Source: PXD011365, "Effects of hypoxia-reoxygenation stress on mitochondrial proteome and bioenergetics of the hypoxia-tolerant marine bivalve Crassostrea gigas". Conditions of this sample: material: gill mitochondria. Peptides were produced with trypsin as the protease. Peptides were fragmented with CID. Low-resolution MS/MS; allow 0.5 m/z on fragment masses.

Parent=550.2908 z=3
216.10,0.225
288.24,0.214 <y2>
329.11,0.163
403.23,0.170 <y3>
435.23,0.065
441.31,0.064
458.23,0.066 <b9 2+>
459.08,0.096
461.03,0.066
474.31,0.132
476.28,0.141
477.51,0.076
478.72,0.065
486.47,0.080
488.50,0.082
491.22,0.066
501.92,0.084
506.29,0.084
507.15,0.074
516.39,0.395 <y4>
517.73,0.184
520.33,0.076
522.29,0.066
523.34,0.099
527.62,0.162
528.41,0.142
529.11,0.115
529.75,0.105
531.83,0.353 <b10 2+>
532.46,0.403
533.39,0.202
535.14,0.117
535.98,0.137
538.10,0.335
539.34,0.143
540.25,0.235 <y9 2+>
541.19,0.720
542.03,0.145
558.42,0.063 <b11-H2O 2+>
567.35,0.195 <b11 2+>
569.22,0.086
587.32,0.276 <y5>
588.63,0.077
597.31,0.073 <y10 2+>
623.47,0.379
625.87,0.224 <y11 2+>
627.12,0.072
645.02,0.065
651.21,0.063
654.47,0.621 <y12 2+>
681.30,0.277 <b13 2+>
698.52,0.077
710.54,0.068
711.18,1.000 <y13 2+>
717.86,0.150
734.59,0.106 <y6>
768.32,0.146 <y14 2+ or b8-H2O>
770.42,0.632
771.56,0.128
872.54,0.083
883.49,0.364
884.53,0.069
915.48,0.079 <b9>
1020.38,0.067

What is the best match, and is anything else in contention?
LDLGGDSKEFALDIR, 99%

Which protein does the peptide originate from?
UDP-glucose:glycoprotein glucosyltransferase 1 (A0A8W8IXA6), residues 430 to 444 (not unique: other genes encoding it, 1).

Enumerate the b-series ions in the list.
b9, b10, b11 and b13.

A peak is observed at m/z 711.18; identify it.
m/z 711.18 is y13 2+: the last 13 residues (LGGDSKEFALDIR), charge 2+.

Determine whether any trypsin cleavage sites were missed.
1 missed: after K8.